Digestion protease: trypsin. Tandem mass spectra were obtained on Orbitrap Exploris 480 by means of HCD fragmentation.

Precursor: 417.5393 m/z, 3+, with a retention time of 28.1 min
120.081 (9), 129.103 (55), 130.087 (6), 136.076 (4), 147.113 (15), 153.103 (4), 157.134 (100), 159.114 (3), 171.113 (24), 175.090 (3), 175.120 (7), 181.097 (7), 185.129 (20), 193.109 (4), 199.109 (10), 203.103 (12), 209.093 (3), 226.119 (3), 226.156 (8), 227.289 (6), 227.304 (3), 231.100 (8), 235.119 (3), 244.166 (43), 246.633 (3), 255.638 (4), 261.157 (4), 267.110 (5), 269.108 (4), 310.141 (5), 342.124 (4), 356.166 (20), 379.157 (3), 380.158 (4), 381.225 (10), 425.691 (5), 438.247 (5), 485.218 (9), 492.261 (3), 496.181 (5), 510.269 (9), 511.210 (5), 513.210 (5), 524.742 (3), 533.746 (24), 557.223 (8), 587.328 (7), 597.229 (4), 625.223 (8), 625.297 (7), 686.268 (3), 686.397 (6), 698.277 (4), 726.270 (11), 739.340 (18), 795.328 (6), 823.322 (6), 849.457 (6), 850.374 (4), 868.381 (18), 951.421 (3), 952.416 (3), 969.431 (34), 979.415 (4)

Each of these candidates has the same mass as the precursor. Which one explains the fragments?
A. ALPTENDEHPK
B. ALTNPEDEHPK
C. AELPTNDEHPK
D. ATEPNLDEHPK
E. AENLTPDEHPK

Answer: A
b and y ions matched in the spectrum: 12 for A, 8 for B, 7 for C, 6 for D and 6 for E.

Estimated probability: 0.99
Fragment matches: y1-H2O+ at 129.103, y1-NH3+ at 130.087, y1+ at 147.113, a2+ at 157.134, int PT-CO at 171.113, int PT-H2O at 181.097, b2+ at 185.129, int PT at 199.109, int TE-CO at 203.103, y2-H2O+ at 226.156, int TE at 231.100, int HP at 235.119, y2+ at 244.166, y4-H2O++ at 246.633, y4++ at 255.638, int EH at 267.110, y9+++ at 356.166, y3+ at 381.225, y7-H2O++ at 425.691, y8++ at 485.218, y4-H2O+ at 492.261, int NDEH at 496.181, y4+ at 510.269, y9-H2O++ at 524.742, y9++ at 533.746, int PTEND at 557.223, y5+ at 625.297, int PTENDE at 686.268, y6+ at 739.340, y7-H2O+ at 850.374, y7+ at 868.381, y8-H2O+ at 951.421, y8-H2O+ 13C at 952.416, y8+ at 969.431